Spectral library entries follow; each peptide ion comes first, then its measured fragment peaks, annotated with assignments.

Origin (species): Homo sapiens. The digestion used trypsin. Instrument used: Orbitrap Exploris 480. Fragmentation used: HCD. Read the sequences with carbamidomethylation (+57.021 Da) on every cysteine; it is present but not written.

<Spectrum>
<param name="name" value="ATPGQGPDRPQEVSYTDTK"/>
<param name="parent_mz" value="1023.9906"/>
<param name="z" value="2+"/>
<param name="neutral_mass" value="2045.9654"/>
<mz_values>937.949 248.161 1799.822 1014.986 714.331 464.236 929.440 814.370 363.188 1333.651 1583.745 1323.655 627.299 1234.583 928.943 552.242 1420.683 1001.978 225.671 230.151 283.141 1684.794 813.401 1592.760 880.428 1167.554 900.414 1006.481 1627.735 1555.750 864.895 988.472 1305.654 1535.737 581.287 1874.889 615.798 1161.567 624.802 942.441 796.884 1105.540 446.225 1062.496 993.471 1900.865 805.367 724.326 708.343 1076.507 950.938 1005.981 531.754 891.408 340.162 855.889 979.969 312.050 757.361 756.858 873.902 217.082 842.900 860.912</mz_values>
<intensity_values>100 55 36 36 23 21 16 16 14 14 13 12 11 11 10 10 9 9 9 9 9 8 7 7 7 6 6 6 6 5 5 5 5 4 4 4 4 4 4 3 3 3 3 3 3 3 3 3 3 3 3 3 2 2 2 2 2 2 2 2 2 2 2 2</intensity_values>
<assignment>"y17(2+)" "y2" "b17" "p-H2O(2+)" "y6" "y4" "y17-NH3(2+)" "" "y3" "b13" "b15" "y11" "y5" "b12" "y17-H2O(2+)" "PGQGPD internal" "b14" "" "" "y2-H2O" "PGQ internal" "b16" "y7" "y14" "b9" "y10" "b17(2+)" "" "" "a15" "" "y18(2+)" "y11-H2O" "y13" "" "y17" "" "" "" "y8" "y14(2+)" "b11" "y4-H2O" "" "" "b18" "" "b8" "" "" "b18(2+)" "" "" "b17-H2O(2+)" "PGQG internal" "" "" "" "" "" "" "TD internal" "b16(2+)" "y15(2+)"</assignment>
</Spectrum>
Estimated probability: 0.99